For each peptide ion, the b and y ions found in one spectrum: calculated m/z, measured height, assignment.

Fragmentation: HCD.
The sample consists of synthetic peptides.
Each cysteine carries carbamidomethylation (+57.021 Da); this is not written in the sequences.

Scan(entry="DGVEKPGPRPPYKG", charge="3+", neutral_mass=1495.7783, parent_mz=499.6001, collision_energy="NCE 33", peak_list=[(173.056,219,"b2"),(204.134,438,"y2"),(272.124,281,"b3"),(401.167,219,"b4"),(407.732,31,"y7++"),(436.243,62,"y8++"),(464.250,31,"y4"),(468.749,125,"b9++"),(484.769,1000,"y9++"),(517.275,172,"b10++"),(529.262,47,"b5"),(548.817,453,"y10++"),(561.303,172,"y5"),(565.801,109,"b11++"),(613.338,375,"y11++"),(647.333,875,"b12++"),(662.872,109,"y12++"),(691.383,141,"y13++"),(814.457,62,"y7"),(871.478,78,"y8"),(968.531,406,"y9")])

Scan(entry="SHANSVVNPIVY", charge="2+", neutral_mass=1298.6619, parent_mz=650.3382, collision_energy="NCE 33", peak_list=[(182.081,130,"y1"),(225.098,50,"b2"),(281.150,150,"y2"),(296.135,30,"b3"),(298.643,50,"b6++"),(348.177,110,"b7++"),(405.199,190,"b8++"),(410.178,40,"b4"),(453.725,200,"b9++"),(491.286,30,"y4"),(497.210,60,"b5"),(596.279,300,"b6"),(695.347,310,"b7"),(809.390,1000,"b8"),(906.443,30,"b9"),(1019.527,110,"b10")])

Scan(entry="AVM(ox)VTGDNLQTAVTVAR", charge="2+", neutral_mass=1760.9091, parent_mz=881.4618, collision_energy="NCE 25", peak_list=[(171.113,80,"b2"),(175.119,80,"y1"),(246.156,290,"y2"),(318.148,980,"b3"),(345.224,130,"y3"),(417.217,320,"b4"),(446.272,590,"y4"),(518.264,320,"b5"),(545.341,190,"y5"),(575.286,30,"b6"),(616.378,200,"y6"),(673.357,50,"y13++"),(690.313,60,"b7"),(717.425,300,"y7"),(722.891,20,"y14++"),(796.409,380,"y15++"),(804.356,50,"b8"),(845.484,430,"y8"),(845.943,30,"y16++"),(917.440,160,"b9"),(958.568,200,"y9"),(1045.498,70,"b10"),(1072.611,250,"y10"),(1146.546,40,"b11"),(1187.638,230,"y11"),(1217.583,50,"b12"),(1244.659,1000,"y12"),(1316.651,100,"b13"),(1345.707,930,"y13"),(1417.699,20,"b14"),(1444.775,410,"y14"),(1591.811,30,"y15")])

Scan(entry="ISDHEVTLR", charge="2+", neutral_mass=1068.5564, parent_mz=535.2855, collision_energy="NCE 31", peak_list=[(175.119,226,"y1"),(201.123,57,"b2"),(288.203,38,"y2"),(377.714,509,"y6++"),(389.251,151,"y3"),(435.227,358,"y7++"),(453.209,57,"b4"),(478.743,1000,"y8++"),(488.319,208,"y4"),(582.252,76,"b5"),(617.362,321,"y5"),(681.320,38,"b6"),(754.421,151,"y6"),(782.368,38,"b7"),(869.448,151,"y7"),(895.452,19,"b8"),(956.480,132,"y8")])

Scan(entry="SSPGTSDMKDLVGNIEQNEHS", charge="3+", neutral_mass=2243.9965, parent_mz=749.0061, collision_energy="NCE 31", peak_list=[(106.050,10,"y1"),(175.071,250,"b2"),(243.109,400,"y2"),(272.124,10,"b3"),(307.630,10,"y5++"),(329.146,30,"b4"),(372.151,150,"y3"),(428.693,70,"y7++"),(430.193,30,"b5"),(485.715,20,"y8++"),(486.194,270,"y4"),(514.226,60,"y9++"),(563.760,50,"y10++"),(614.253,370,"y5"),(741.863,50,"y13++"),(743.295,1000,"y6"),(807.383,80,"y14++"),(856.380,320,"y7"),(864.896,60,"y15++"),(891.388,20,"b9"),(908.413,100,"y16++"),(958.936,110,"y17++"),(970.422,200,"y8"),(987.447,240,"y18++"),(1006.415,40,"b10"),(1027.444,820,"y9"),(1035.974,210,"y19++"),(1119.499,70,"b11"),(1126.512,160,"y10"),(1218.567,40,"b12"),(1239.596,50,"y11"),(1354.623,70,"y12")])

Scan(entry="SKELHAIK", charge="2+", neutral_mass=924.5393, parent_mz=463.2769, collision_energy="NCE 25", peak_list=[(147.113,500,"y1"),(216.134,300,"b2"),(260.197,90,"y2"),(331.234,110,"y3"),(333.682,30,"b6++"),(345.177,130,"b3"),(390.224,30,"b7++"),(419.761,190,"y7++"),(458.261,70,"b4"),(468.293,170,"y4"),(581.377,260,"y5"),(595.320,100,"b5"),(666.357,140,"b6"),(710.420,1000,"y6"),(779.441,320,"b7")])

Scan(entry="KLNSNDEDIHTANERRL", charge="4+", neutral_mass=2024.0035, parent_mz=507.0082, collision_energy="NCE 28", peak_list=[(222.656,72,"y3++"),(242.186,62,"b2"),(332.849,423,"y8+++"),(336.669,31,"b6++"),(370.544,1000,"y9+++"),(379.717,41,"y6++"),(408.886,103,"y10+++"),(430.241,412,"y7++"),(443.261,21,"b4"),(451.901,237,"y11+++"),(458.704,41,"b8++"),(498.770,990,"y8++"),(528.257,31,"y13+++"),(555.312,206,"y9++"),(557.268,103,"y14+++"),(583.775,41,"b10++"),(595.282,165,"y15+++"),(612.826,402,"y10++"),(632.977,134,"y16+++"),(672.331,196,"b6"),(677.347,134,"y11++"),(734.861,113,"y12++"),(791.361,21,"b14++"),(791.882,124,"y13++"),(801.374,41,"b7"),(835.398,144,"y14++"),(892.420,72,"y15++"),(916.401,320,"b8"),(1029.485,31,"b9")])

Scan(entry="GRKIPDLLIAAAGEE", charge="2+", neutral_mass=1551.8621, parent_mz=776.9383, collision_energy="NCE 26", peak_list=[(148.060,160,"y1"),(214.130,20,"b2"),(277.103,140,"y2"),(334.124,220,"y3"),(342.225,50,"b3"),(390.740,20,"b7++"),(405.162,360,"y4"),(447.282,160,"b8++"),(455.309,450,"b4"),(476.199,330,"y5"),(503.824,190,"b9++"),(539.343,490,"b10++"),(547.236,370,"y6"),(574.861,880,"b11++"),(610.380,790,"b12++"),(638.890,400,"b13++"),(660.320,140,"y7"),(667.389,180,"b6"),(703.412,1000,"b14++"),(773.404,40,"y8"),(780.473,120,"b7"),(886.488,30,"y9"),(893.557,220,"b8"),(1006.641,420,"b9"),(1077.678,310,"b10"),(1098.568,100,"y11"),(1148.715,260,"b11"),(1219.752,150,"b12"),(1276.774,120,"b13"),(1405.816,20,"b14")])

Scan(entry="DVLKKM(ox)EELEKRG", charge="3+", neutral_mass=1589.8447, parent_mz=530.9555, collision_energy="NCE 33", peak_list=[(215.103,600,"b2"),(232.140,57,"y2"),(301.685,143,"y5++"),(328.187,57,"b3"),(360.235,371,"y3"),(366.206,114,"y6++"),(430.727,57,"y7++"),(489.278,343,"y4"),(495.252,57,"b8++"),(568.292,514,"y9++"),(602.362,314,"y5"),(632.340,657,"y10++"),(680.363,57,"b11++"),(688.882,1000,"y11++"),(731.412,114,"b6"),(860.455,114,"b7"),(989.497,86,"b8"),(1007.483,57,"y8")])

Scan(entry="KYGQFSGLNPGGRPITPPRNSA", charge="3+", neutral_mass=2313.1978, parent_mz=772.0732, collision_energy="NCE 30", peak_list=[(292.166,125,"b2"),(624.314,83,"b5"),(641.337,83,"y6"),(660.363,208,"y13++"),(681.849,125,"b13++"),(717.384,125,"y14++"),(742.384,42,"y7"),(802.437,292,"y16++"),(837.442,42,"b16++"),(845.953,542,"y17++"),(919.487,542,"y18++"),(952.521,167,"y9"),(983.516,167,"y19++"),(995.495,42,"b9"),(1012.027,1000,"y20++"),(1012.545,917,"b19++"),(1093.559,667,"y21++")])

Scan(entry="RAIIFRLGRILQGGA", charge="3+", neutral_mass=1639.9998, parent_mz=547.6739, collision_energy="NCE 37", peak_list=[(147.076,726,"y2"),(204.098,258,"y3"),(228.146,48,"b2"),(332.156,145,"y4"),(341.230,290,"b3"),(379.245,532,"b6++"),(454.314,516,"b4"),(520.820,129,"y10++"),(594.354,129,"y11++"),(601.382,258,"b5"),(650.896,306,"y12++"),(655.433,371,"b11++"),(707.438,855,"y13++"),(742.957,1000,"y14++"),(771.447,258,"y8"),(884.531,436,"y9")])

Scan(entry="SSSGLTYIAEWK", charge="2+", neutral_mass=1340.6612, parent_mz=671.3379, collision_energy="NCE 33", peak_list=[(147.113,450,"y1"),(175.071,350,"b2"),(319.125,140,"b4"),(333.192,910,"y2"),(405.213,40,"y6++"),(432.209,90,"b5"),(462.235,340,"y3"),(533.272,820,"y4"),(646.356,490,"y5"),(696.320,50,"b7"),(809.404,500,"b8"),(910.467,1000,"y7"),(1023.551,130,"y8"),(1080.572,240,"y9"),(1167.604,240,"y10")])

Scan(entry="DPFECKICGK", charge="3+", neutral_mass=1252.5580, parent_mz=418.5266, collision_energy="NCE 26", peak_list=[(204.134,45,"y2"),(213.087,112,"b2"),(360.155,34,"b3"),(364.165,146,"y3"),(383.191,371,"y6++"),(447.712,258,"y7++"),(477.249,135,"y4"),(489.198,22,"b4"),(521.246,1000,"y8++"),(569.773,225,"y9++"),(605.344,45,"y5"),(765.375,101,"y6"),(894.417,45,"y7")])

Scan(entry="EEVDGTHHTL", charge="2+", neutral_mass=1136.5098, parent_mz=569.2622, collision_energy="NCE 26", peak_list=[(233.150,208,"y2"),(259.092,875,"b2"),(333.172,125,"y6++"),(358.161,83,"b3"),(370.208,167,"y3"),(390.685,208,"y7++"),(440.220,542,"y8++"),(473.188,83,"b4"),(503.715,375,"b9++"),(504.741,167,"y9++"),(507.267,167,"y4"),(608.315,83,"y5"),(665.337,542,"y6"),(780.363,1000,"y7"),(879.432,833,"y8"),(905.375,83,"b8"),(1006.422,42,"b9")])